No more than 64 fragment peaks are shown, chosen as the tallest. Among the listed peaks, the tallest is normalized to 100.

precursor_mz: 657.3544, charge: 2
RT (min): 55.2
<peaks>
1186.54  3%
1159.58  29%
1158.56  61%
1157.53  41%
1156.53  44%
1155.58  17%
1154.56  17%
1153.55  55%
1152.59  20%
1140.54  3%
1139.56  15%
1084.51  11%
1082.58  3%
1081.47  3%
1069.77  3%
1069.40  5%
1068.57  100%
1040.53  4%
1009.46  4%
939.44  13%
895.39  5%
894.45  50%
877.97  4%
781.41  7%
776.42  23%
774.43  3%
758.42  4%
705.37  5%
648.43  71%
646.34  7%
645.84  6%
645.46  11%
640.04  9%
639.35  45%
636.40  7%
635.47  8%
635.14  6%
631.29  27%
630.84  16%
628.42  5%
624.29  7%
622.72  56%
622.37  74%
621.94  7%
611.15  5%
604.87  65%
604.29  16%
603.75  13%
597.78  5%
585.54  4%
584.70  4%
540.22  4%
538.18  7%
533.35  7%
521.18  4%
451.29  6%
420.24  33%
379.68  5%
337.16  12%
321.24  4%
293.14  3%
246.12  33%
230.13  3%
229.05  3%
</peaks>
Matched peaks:
y2 246.12
y4 538.18
y7 781.41
y8 894.45
b1 420.24
b2 533.35
b3 604.29
b4 705.37
b5 776.42
b6 939.44
b7 1068.57
b8 1139.56
y2-NH3 229.05
y4-NH3 521.18
b5-H2O 758.42
a7 1040.53
precursor-H2O^2 648.43
y8 M+1 895.39
b7 M+1 1069.40
b8 M+1 1140.54
Likeliest peptide: [+304.2071]-DLATAYEAR
Assignment confidence: almost certain
Modified residues: a TMTpro tag on the N-terminus; Elemental formula: C51[13C]7H93N13[15N]2O19; Precursor mass error: -0.4 ppm; Backbone bonds with an ion: 8 of 8; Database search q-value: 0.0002; Source protein: Siderophore biosynthesis non-ribosomal peptide synthetase modules (KY5_0291, A0A291Q0P4); Protein positions: 144-152; Protein's organism: Streptomyces formicae; Neutral mass: 1312.694 Da; Stretches of unproven order: none

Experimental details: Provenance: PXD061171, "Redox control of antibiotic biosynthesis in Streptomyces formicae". The sample was prepared from Streptomyces formicae. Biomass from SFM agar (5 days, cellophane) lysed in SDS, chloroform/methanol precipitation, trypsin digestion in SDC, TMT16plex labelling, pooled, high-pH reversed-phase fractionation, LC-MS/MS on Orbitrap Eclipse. Conditions of this sample: material: whole-cell biomass; medium: SFM agar; time: 5 days growth. Cleavage enzyme: trypsin. How were the spectra acquired? On Orbitrap Eclipse, using CID. Expect fragment mass errors of up to 0.5 m/z.